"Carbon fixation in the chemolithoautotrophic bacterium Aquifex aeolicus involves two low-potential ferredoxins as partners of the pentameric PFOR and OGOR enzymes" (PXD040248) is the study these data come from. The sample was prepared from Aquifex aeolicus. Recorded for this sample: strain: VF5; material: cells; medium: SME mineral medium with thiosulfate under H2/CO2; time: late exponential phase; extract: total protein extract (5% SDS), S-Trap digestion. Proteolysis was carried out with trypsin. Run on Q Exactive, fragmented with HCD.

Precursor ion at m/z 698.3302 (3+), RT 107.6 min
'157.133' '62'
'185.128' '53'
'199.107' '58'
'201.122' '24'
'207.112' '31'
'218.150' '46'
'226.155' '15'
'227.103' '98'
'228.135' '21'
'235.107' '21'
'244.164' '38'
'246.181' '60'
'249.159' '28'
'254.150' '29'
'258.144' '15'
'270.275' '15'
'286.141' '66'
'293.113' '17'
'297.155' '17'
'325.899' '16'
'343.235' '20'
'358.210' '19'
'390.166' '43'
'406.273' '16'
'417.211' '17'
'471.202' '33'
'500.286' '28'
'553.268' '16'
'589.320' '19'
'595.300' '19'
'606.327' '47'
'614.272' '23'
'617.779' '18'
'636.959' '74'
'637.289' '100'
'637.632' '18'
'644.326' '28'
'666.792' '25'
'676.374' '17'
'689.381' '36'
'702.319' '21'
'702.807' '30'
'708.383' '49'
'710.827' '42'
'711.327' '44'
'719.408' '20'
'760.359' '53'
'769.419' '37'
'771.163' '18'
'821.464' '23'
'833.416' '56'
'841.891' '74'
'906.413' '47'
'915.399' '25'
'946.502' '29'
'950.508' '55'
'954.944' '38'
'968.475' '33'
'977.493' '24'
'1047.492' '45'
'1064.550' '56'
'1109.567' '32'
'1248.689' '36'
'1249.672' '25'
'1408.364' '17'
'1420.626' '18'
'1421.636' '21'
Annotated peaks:
  246.181 y2 +VK
  676.374 y6
  968.475 y8 +YE
  553.268 y9++ +H
  1420.626 y12 +GEE
  710.827 y12++
  760.359 y13++ +V
  841.891 y14++ +Y
  906.413 y15++ +E
  954.944 y16++ +P
  636.959 y16+++
  185.128 b2 +LA
  702.319 y12-NH3++
  915.399 b16-H2O++
  157.133 a2
  286.141 internal VGE
  390.166 internal PEY
  637.289 y16+++ M+1
  711.327 y12++ M+1
  1421.636 y12 M+1
Ranked matches:
- LAPEYVGEEHYEVAMEVK	probable, 90%
Mods: none | Theoretical neutral mass: 2091.9823 Da | Error: -6.5 ppm | Share of listed intensity explained: 39% | Backbone bonds with an ion: 9 of 17 | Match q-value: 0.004 | Precursor neutral mass: 2091.969 Da